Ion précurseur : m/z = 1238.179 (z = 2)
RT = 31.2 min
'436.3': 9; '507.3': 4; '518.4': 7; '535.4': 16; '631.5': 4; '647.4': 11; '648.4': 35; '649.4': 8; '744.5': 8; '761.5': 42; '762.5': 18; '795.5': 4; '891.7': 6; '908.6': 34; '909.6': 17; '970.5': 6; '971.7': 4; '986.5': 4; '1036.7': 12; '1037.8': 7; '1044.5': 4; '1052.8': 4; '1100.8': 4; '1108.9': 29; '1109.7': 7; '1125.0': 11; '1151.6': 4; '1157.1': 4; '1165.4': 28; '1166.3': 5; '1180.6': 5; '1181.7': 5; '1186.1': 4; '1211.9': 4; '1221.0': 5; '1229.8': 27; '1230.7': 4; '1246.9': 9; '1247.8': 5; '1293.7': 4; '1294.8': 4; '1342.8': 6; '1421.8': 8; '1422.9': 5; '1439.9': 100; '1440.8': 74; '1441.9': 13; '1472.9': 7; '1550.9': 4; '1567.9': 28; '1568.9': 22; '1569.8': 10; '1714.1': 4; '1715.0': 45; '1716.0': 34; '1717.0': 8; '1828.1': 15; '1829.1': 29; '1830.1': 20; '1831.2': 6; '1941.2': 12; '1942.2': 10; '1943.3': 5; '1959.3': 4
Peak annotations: [(647.4, "y5"), (762.5, "y6"), (1342.8, "y11"), (1439.9, "y12"), (1567.9, "y13"), (1715.0, "y14"), (1828.1, "y15"), (1941.2, "y16"), (1125.0, "y19(2+)"), (436.3, "b4"), (535.4, "b5"), (648.4, "b6"), (761.5, "b7"), (908.6, "b8"), (1036.7, "b9"), (1246.9, "b11"), (1472.9, "b13"), (1714.1, "b15"), (1829.1, "b16"), (1108.9, "b19(2+)"), (1165.4, "b20(2+)"), (986.5, "y8-17"), (1421.8, "y12-18"), (1550.9, "y13-17"), (631.5, "b6-17"), (744.5, "b7-17"), (891.7, "b8-17"), (507.3, "a5"), (649.4, "b6+i"), (909.6, "b8+i"), (1037.8, "b9+i"), (1247.8, "b11+i"), (1422.9, "y12-18+i"), (1440.8, "y12+i"), (1568.9, "y13+i"), (1716.0, "y14+i"), (1830.1, "b16+i"), (1942.2, "y16+i")]
Putative IDs: {"NIHAVLIFKPLPEQLDEEEIK": 0.99}
Modifications: none
Calculated monoisotopic mass: 2474.3421 Da
Backbone bonds with an ion: 14 of 20
Measured neutral mass: 2474.343 Da

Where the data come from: Sample source (organism): Eubacterium limosum. Protein cleavage by trypsin. Tandem mass spectra were obtained on Orbitrap Fusion. Fragment tolerance: 0.5 m/z.